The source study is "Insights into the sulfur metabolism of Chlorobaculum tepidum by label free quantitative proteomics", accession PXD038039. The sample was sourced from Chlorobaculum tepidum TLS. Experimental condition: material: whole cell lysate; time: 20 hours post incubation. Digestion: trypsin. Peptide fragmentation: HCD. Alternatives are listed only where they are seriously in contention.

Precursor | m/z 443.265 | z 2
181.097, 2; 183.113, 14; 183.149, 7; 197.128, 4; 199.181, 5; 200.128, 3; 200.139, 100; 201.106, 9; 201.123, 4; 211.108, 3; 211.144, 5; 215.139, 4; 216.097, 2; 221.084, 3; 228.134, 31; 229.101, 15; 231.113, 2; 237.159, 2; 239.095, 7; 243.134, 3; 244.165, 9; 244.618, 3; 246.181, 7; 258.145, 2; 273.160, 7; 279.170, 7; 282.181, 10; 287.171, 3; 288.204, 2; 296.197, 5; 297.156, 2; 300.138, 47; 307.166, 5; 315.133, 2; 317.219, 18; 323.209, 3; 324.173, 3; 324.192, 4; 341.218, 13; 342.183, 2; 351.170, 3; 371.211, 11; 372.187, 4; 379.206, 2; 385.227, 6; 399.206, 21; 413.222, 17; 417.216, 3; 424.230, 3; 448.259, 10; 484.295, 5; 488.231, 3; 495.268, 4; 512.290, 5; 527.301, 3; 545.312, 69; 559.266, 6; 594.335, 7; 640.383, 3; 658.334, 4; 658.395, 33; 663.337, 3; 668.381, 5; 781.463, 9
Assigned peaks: y2 246.181, y3 317.219, y4 448.259, y5 545.312, y5 2+ 273.160, y6 658.395, b2 228.134, b3 341.218, b2-NH3 211.108, b3-H2O 323.209, b3-NH3 324.192, a2 200.139, internal-LP-CO 183.149, internal-PM-CO 201.106, internal-LP 211.144, internal-PM 229.101, internal-PMA 300.138, internal-LPM 342.183, internal-PMAV 399.206, internal-LPMA 413.222
Likeliest peptide: NLLPMAVK
Confidence: almost certain, 99%
Elemental formula: C40H72N10O10S
Theoretical neutral mass: 884.5154 Da
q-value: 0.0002
Source protein: Succinate/fumarate oxidoreductase, iron-sulfur protein, putative (CT2041, Q8KAW0)
Position in protein: 294-301
Taxon: Chlorobaculum tepidum
Precursor neutral mass: 884.515 Da